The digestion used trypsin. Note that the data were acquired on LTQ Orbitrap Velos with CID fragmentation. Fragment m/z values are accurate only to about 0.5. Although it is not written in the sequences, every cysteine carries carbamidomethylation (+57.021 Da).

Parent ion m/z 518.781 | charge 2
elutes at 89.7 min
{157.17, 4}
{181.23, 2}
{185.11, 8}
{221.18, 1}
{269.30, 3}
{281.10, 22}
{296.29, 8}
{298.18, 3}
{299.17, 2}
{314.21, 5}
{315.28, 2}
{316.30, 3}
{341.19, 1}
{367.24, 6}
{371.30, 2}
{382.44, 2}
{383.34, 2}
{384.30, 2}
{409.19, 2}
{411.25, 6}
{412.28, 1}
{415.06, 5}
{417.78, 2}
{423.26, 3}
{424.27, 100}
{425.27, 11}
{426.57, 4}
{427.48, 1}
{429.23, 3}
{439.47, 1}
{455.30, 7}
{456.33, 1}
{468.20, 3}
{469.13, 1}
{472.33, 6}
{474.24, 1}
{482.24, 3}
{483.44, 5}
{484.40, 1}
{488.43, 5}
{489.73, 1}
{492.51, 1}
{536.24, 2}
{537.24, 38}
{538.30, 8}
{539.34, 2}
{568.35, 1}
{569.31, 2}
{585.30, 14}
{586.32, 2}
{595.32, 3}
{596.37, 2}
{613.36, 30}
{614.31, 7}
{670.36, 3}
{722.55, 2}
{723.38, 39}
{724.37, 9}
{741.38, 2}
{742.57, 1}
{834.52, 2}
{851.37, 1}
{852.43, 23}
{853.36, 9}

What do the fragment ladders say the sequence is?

Precursor m/z 518.781, charge 2+, neutral mass 1035.547 Da.

In the y series, reading runs from the C-terminus and begins at water plus a proton (19.018):
y(n) 181.23: +162.21 = residues not identified by this step
y(n) 367.24: +186.01 = a gap (could be W, or A + D, or E + G, or S + V, in either order)
y(n) 424.27: +57.03 = G
y(n) 537.24: +112.97 = L/I
y(n) 723.38: +186.14 = W
y(n) 852.43: +129.05 = E
What is left from the last y ion to MH+: 184.12 = a gap (could be A + L/I, or P + S, in either order)

Reading the b ions from the N-terminus, with a proton (1.007) as the start:
b2 185.11: +184.10 = a gap (could be A + L/I, or P + S, in either order)
b3 314.21: +129.10 = E
b5 613.36: +299.15 = a gap (could be L/I + W, in either order)
b6 670.36: +57.00 = G
b7 741.38: +71.02 = A
Whole peptide (MH+, less water) minus the last b ion: 277.16 = a gap (could be N + Y, in either order)

Between the cleavages of b 741.38 and y 181.23, by the precursor mass: 114.95 = D

These steps get as far as {184.10}EWLGAD{162.21}, leaving the gaps open. L = Leu or Ile.

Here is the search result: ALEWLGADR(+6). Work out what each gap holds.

184.10 = AL (calculated 184.121)
162.21 = R(+6) (calculated 162.121)
Calculated mass 1035.544 Da; observed 1035.547 Da.

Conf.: confident, 99%
Labelled peaks: y1 181.23, y3 367.24, y4 424.27, y5 537.24, y5(2+) 269.30, y6 723.38, y7 852.43, b2 185.11, b3 314.21, b5 613.36, b6 670.36, b7 741.38, y7-18 834.52, b4-18 482.24, b5-18 595.32, a2 157.17, a5 585.30, y4 M+1 425.27, y5 M+1 538.30, b5 M+1 614.31, y6 M+1 724.37, b7 M+1 742.57, y7 M+1 853.36